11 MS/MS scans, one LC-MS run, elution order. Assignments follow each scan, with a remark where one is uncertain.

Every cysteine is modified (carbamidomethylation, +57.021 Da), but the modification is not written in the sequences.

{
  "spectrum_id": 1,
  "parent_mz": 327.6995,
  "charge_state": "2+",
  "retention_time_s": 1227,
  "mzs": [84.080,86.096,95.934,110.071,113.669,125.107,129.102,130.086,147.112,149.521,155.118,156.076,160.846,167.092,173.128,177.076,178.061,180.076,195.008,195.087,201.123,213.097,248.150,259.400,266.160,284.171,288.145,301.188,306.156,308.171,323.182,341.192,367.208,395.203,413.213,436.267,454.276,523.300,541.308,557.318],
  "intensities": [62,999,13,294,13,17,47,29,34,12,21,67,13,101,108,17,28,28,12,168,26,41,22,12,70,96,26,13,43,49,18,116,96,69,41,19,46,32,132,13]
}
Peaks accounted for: -
Hits: no confident match

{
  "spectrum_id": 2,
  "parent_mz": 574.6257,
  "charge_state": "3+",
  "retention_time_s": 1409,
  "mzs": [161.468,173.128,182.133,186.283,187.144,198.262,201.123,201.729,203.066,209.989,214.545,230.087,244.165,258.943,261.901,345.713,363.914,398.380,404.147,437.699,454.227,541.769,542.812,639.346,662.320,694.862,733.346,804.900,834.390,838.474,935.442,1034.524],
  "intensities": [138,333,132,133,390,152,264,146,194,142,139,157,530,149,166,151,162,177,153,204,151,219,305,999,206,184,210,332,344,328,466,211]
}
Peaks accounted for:
- 173.13: a2
- 201.12: b2
- 244.17: y2
- 639.35: y11 2+
- 662.32: b12-H2O 2+
- 694.86: y12-H2O 2+
- 804.90: y14 2+
- 838.47: y7
Hits:
1. ISDEPENVELKSHPK (85%)
Chemical formula: C74H120N20O27; Order not shown by the fragments: D3-E4, P5-V8, E9-H13, P14-K15

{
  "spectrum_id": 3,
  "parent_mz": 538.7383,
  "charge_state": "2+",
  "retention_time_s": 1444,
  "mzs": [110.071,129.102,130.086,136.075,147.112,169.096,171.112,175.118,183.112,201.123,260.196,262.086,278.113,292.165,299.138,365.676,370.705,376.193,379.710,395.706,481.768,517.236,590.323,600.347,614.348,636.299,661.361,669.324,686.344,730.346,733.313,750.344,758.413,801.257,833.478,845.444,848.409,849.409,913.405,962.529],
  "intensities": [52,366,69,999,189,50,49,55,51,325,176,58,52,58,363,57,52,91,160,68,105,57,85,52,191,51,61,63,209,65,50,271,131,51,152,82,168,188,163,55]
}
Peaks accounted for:
- 129.10: y1-H2O
- 130.09: y1-NH3
- 136.08: imm(Y)
- 147.11: y1
- 260.20: y2
- 262.09: NM(+15.99) internal
- 278.11: YN internal
- 299.14: a2
- 636.30: y5
- 686.34: y6-CH4SO
- 733.31: y6-NH3
- 750.34: y6
- 849.41: y7-CH4SO
- 913.41: y7
Hits:
1. YYNM(+15.99)NDLK (95%)
Chemical formula: C47H69N11O16S; Order not shown by the fragments: M4-D6

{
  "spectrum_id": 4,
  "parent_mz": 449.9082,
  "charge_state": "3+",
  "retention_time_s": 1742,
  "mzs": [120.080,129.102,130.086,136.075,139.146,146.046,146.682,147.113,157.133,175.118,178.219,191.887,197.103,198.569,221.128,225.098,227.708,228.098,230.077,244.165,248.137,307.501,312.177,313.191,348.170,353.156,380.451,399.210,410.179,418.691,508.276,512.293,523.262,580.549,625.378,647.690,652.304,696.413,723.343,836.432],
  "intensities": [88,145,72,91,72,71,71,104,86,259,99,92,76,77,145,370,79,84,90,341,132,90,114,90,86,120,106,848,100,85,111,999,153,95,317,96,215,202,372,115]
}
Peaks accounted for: -
Hits: unidentified

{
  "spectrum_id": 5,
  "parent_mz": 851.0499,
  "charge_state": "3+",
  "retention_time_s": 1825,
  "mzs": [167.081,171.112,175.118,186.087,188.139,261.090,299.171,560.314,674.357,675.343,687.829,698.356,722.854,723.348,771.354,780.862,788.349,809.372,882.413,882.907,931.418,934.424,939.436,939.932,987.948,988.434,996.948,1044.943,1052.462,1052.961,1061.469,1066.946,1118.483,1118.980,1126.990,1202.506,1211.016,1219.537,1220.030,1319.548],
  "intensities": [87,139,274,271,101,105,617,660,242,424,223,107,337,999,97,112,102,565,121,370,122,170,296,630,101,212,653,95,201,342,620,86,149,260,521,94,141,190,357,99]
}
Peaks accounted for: -
Hits: none found

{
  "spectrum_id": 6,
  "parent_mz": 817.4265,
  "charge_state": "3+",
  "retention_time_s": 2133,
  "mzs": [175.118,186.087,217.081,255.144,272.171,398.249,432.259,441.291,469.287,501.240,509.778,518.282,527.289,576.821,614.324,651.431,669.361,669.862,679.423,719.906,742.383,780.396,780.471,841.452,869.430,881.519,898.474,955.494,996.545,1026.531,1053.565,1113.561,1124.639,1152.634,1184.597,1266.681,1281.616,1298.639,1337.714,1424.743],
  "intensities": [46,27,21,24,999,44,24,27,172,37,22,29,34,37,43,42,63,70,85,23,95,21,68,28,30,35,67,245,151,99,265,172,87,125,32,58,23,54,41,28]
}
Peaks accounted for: -
Hits: none found

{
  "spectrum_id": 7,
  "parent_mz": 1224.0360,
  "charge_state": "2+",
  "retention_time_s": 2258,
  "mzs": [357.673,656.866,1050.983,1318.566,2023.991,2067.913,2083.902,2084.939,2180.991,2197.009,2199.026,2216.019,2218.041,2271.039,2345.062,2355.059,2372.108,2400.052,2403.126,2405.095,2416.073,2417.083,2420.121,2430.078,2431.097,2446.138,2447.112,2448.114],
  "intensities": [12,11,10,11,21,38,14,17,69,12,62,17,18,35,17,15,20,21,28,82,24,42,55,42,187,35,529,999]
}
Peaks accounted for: -
Hits: no peptide assigned

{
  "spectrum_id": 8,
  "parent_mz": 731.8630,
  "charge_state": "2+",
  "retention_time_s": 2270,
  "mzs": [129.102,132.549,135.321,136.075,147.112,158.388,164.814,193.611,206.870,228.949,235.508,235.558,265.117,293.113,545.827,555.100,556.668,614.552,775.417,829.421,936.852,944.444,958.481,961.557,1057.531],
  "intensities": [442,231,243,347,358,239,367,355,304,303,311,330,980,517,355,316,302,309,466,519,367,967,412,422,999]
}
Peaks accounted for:
- 129.10: y1-H2O
- 136.08: imm(Y)
- 147.11: y1
- 265.12: a2
- 293.11: b2
- 829.42: y6
- 944.44: y7
- 1057.53: y8
Hits:
1. EYILDDYTRFK (95%)
Chemical formula: C68H99N15O21; Order not shown by the fragments: E1-Y2, D6-F10

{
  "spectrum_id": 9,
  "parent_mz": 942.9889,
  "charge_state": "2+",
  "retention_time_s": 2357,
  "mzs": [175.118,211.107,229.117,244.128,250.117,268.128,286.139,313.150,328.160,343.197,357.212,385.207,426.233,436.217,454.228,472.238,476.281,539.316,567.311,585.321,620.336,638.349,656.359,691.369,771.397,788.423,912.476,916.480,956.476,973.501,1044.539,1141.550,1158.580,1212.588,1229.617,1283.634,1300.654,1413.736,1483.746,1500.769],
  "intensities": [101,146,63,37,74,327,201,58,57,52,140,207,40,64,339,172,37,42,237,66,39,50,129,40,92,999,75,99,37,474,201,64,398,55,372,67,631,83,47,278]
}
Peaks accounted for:
- 244.13: a3
- 357.21: a4
- 385.21: b4
- 426.23: PAEK internal
- 454.23: b5-H2O
- 472.24: b5
- 539.32: PAEKI internal
- 916.48: b9
- 1413.74: y12
- 1483.75: y13-NH3
- 1500.77: y13
Hits:
1. DGVISFSIPAEKISMYK (45%)
2. DGIVSFSIPAEKISMYK (5%)
The peaks leave doubt about the order of one residue pair.

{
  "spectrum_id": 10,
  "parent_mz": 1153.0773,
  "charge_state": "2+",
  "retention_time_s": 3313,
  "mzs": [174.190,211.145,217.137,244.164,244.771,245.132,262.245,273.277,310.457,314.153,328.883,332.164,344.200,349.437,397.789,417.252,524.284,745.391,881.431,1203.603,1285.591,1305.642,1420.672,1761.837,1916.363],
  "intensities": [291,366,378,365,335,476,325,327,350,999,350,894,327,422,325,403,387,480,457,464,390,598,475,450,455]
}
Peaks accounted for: -
Hits: unknown

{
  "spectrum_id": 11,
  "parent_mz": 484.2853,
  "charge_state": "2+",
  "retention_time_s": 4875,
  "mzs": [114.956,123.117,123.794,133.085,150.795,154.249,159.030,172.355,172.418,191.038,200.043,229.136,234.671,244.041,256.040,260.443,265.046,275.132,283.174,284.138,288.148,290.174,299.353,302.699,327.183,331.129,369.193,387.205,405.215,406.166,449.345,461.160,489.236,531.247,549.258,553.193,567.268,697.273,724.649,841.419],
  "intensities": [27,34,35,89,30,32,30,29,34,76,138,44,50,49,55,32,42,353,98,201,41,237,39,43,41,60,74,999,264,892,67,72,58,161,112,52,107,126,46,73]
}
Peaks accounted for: -
Hits: no confident match

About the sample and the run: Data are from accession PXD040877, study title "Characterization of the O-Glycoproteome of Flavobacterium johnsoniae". Organism(s): Flavobacterium johnsoniae UW101. Recorded for this sample: strain: UW101; extract: SDS-PAGE gel bands, trypsin digest. Proteins were cut into peptides with trypsin. Instrument: Orbitrap Fusion Lumos.